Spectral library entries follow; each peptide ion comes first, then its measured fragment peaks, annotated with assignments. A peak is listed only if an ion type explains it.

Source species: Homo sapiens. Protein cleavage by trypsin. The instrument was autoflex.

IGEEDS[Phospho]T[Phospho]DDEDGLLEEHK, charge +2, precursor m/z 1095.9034
300.159|504 [b3]
429.204|2552 [b4]
542.258|2052 [y4]
544.225|2690 [b5]
655.341|2231 [y5]
768.423|1101 [y6]
794.253|566 [b7-H3PO4]
825.445|2518 [y7]
940.477|512 [y8]
990.377|619 [y17-H3PO4^2+]
1002.344|814 [y16-NH3^2+]
1030.352|623 [y17-H2O^2+]
1039.359|650 [y17^2+]
1046.911|9999 [parent-H3PO4^2+]
1086.899|1872 [parent-H2O^2+]
1268.375|608 [b11-H3PO4]
Probability: 99%

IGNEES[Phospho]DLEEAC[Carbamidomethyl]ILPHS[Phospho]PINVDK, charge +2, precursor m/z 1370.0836
262.137|2964 [y2]
414.196|1246 [b4]
424.252|1291 [int PINV]
475.247|5546 [y4]
588.330|1257 [y5]
685.390|7958 [y6]
727.279|2398 [b7-H3PO4]
825.255|1407 [b7]
891.465|2237 [y8-H3PO4]
988.521|3645 [y9-H3PO4]
1050.359|1372 [b9-NH3]
1069.466|1372 [y9-NH3]
1086.486|9999 [y9]
1114.511|1222 [y19-H3PO4^2+]
1199.568|1926 [y10]
1264.537|2145 [y22-H3PO4^2+]
1321.091|3852 [parent-H3PO4^2+]
1321.584|7729 [parent-H3PO4^2+ 13C]
Probability: 99%

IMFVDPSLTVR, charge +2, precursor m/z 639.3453
217.135|254 [a2]
245.129|330 [b2]
251.120|343 [int MF-CO]
279.116|208 [int MF]
362.168|637 [int FVD]
375.230|521 [y3]
392.199|1721 [b3]
399.218|332 [int PSLT]
463.268|467 [a4]
488.308|240 [y4]
491.273|205 [b4]
575.344|454 [y5]
582.798|316 [y10^2+]
606.289|659 [b5]
654.386|203 [y6-H2O]
672.401|9999 [y6]
769.410|259 [y7-H2O]
770.390|316 [y7-NH3]
787.432|4140 [y7]
886.495|4560 [y8]
1033.567|6049 [y9]
1164.595|716 [y10]
Probability: 99%